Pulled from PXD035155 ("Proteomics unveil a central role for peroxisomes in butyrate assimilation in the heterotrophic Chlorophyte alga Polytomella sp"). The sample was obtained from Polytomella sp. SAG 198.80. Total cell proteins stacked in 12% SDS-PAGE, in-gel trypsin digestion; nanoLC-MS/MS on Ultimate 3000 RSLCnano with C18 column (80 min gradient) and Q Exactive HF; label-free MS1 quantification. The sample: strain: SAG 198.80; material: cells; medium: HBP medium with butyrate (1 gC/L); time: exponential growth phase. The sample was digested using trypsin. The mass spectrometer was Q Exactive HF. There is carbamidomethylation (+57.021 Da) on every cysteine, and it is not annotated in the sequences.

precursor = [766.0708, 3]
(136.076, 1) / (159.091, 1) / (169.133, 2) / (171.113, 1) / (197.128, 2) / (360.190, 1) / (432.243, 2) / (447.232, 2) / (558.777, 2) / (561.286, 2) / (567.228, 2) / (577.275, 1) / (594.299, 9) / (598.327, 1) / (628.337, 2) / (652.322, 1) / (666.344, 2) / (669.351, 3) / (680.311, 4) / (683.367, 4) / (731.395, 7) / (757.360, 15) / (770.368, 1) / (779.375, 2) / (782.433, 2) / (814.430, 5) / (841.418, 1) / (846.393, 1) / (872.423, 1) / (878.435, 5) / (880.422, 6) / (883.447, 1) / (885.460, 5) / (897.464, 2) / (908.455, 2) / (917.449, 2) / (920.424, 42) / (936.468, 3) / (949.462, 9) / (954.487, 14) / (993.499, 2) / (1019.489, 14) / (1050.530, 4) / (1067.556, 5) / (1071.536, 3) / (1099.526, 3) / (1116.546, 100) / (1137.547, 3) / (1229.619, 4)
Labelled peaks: [(136.076, "imm(Y)"), (169.133, "int(PV-CO)"), (171.113, "int(GI)"), (197.128, "int(PV)"), (360.190, "int(PVY)"), (447.232, "y4"), (558.777, "y9++"), (577.275, "y5-NH3"), (594.299, "y5"), (666.344, "b6-NH3"), (683.367, "b6"), (757.360, "y6"), (782.433, "b7"), (897.464, "b8"), (920.424, "y7"), (936.468, "b9-H2O"), (954.487, "b9"), (1019.489, "y8"), (1050.530, "b10-NH3"), (1067.556, "b10"), (1099.526, "y9-NH3"), (1116.546, "y9"), (1229.619, "y10")]
Rank 1: IALEQQVDGIIPVYYFGQSR, probability 0.99
Modified residues: none
Elemental formula: C106H162N26O31
Theoretical neutral mass: 2295.1899 Da
Intensity explained: 76%
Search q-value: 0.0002
Order not shown by the fragments: I1-Q6, G17-R20